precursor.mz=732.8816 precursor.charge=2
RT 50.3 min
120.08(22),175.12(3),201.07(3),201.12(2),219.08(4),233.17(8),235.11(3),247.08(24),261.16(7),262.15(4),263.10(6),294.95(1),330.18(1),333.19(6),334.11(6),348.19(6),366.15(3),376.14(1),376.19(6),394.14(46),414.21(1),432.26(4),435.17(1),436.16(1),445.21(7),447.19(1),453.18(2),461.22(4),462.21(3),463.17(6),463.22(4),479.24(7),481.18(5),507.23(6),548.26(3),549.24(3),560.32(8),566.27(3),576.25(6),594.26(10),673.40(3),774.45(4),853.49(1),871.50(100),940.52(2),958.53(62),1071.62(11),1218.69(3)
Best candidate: MDFLSPTLQVASR - near certain, 99%
PTMs: none
Elemental formula: C64H105N17O20S
Theoretical neutral mass: 1463.7442 Da
Explained intensity: 89%
Protein's organism: Homo sapiens
Observed mass: 1463.749 Da
Annotated peaks:
- y1 +R, 175.12
- y2 +S, 262.15
- y3 +A, 333.19
- y4 +V, 432.26
- y5 +Q, 560.32
- y6 +L, 673.40
- y7 +T, 774.45
- y8 +P, 871.50
- y9 +S, 958.53
- y10 +L, 1071.62
- y11 +F, 1218.69
- b2 +MD, 247.08
- b3 +F, 394.14
- b4 +L, 507.23
- b5 +S, 594.26
- y8-H2O, 853.49
- y9-H2O, 940.52
- b3-H2O, 376.14
- b5-H2O, 576.25
- a2, 219.08
- a3, 366.15
- a4, 479.24
- a5, 566.27
- LS internal, 201.12
- FL-CO internal, 233.17
- DF-CO internal, 235.11
- FL internal, 261.16
- DF internal, 263.10
- FLS-H2O internal, 330.18
- FLS internal, 348.19
- DFL internal, 376.19
- DFLS internal, 463.22
- immonium F, 120.08

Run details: The sample was prepared from Homo sapiens. Fragmented by HCD.